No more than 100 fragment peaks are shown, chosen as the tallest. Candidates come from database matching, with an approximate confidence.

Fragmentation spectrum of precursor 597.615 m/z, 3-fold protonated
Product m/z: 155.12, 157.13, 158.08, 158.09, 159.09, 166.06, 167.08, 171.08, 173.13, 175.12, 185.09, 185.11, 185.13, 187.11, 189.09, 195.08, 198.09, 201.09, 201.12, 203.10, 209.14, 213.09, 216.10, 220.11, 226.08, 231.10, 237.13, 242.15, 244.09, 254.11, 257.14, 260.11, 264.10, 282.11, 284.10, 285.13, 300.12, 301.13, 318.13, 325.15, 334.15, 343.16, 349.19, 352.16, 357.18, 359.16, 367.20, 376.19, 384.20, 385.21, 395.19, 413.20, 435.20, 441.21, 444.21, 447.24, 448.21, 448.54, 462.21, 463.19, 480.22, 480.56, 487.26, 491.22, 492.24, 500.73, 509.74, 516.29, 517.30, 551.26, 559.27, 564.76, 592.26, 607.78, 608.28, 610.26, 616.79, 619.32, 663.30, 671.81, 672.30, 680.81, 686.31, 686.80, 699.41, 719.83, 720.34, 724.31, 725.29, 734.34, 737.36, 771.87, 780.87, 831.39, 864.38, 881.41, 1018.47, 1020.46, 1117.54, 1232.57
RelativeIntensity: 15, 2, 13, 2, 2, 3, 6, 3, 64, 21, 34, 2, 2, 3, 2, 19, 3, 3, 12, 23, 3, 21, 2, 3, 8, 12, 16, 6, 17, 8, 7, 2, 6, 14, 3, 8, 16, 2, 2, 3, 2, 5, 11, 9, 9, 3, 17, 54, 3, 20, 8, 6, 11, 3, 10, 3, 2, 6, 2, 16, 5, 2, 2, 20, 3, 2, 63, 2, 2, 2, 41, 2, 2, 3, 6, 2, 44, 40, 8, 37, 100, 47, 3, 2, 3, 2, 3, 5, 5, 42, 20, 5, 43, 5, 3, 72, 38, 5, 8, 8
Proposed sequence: ETSIQDVHFDKDSNR [confident]
PTMs: none
Formula: C74H115N23O29
Bonds covered: 13 of 14
From protein: Transporter, Tim44 family (SPO3886, Q5LLN6)
Marked peaks:
175.12,y(1)
376.19,y(3)
491.22,y(4)
619.32,y(5)
734.34,y(6)
881.41,y(7)
441.21,y(7)(2+)
1018.47,y(8)
509.74,y(8)(2+)
1117.54,y(9)
1232.57,y(10)
616.79,y(10)(2+)
680.81,y(11)(2+)
737.36,y(12)(2+)
780.87,y(13)(2+)
831.39,y(14)(2+)
231.10,b(2)
318.13,b(3)
559.27,b(5)
158.09,y(1)-NH3
359.16,y(6)-NH3(2+)
864.38,y(7)-NH3
500.73,y(8)-H2O(2+)
607.78,y(10)-H2O(2+)
608.28,y(10)-NH3(2+)
671.81,y(11)-H2O(2+)
672.30,y(11)-NH3(2+)
771.87,y(13)-H2O(2+)
213.09,b(2)-H2O
300.12,b(3)-H2O
413.20,b(4)-H2O
203.10,a(2)
171.08,int. TS-H2O
173.13,int. SI-CO
189.09,int. TS
201.12,int. SI
209.14,int. VH-CO
216.10,int. QD-CO
237.13,int. VH
242.15,int. IQ
244.09,int. QD
257.14,int. HF-CO
285.13,int. HF
343.16,int. QDV
352.16,int. DVH
357.18,int. IQD
384.20,int. VHF
444.21,int. SIQD
480.22,int. QDVH

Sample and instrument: Organisms in this study: Alteromonas macleodii and Ruegeria pomeroyi DSS-3. Experimental condition: strain: DSS-3; material: cells; medium: acetate. Enzyme used for proteolysis: trypsin. Which instrument? Orbitrap Fusion.